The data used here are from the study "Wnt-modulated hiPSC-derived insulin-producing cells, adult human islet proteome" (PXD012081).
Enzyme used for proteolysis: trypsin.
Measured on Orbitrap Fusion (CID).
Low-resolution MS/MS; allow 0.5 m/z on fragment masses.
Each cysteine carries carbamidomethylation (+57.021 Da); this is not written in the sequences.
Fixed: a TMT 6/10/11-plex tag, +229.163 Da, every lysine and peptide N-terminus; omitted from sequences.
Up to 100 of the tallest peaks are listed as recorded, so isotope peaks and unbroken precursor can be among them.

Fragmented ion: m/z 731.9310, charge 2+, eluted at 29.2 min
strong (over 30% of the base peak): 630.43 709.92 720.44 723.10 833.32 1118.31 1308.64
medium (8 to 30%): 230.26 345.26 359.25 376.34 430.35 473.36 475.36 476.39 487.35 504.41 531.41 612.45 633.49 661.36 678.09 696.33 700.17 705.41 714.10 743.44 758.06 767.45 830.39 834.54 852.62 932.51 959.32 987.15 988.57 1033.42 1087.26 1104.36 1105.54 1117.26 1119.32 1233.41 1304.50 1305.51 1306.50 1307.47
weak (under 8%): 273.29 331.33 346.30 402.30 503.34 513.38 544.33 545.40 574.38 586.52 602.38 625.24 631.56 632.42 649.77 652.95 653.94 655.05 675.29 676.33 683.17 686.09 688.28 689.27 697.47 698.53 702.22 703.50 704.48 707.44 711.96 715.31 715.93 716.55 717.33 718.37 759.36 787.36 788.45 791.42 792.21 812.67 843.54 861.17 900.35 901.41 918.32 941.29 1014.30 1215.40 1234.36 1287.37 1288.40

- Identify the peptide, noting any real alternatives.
  1) EATVISEQK	99%

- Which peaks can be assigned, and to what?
  y4 (720.44); p-18^2+ (723.10); b4 (630.43); b3 (531.41); b5 (743.44); y2 (504.41); y1 (376.34); y6 (932.51); y3 (633.49); b1 (359.25); b4-18 (612.45); b2 (430.35); b6 (830.39); y2-17 (487.35); a4 (602.38); a1 (331.33); y4-17 (703.50); b4 13C (631.56); b3-18 (513.38); a3 (503.34); a2 (402.30)

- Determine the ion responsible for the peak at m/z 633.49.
  For m/z 633.49, the assignment is y3: the last 3 residues (EQK), charge 1+.

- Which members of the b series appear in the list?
  b1, b2, b3, b4, b5 and b6.

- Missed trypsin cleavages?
  None.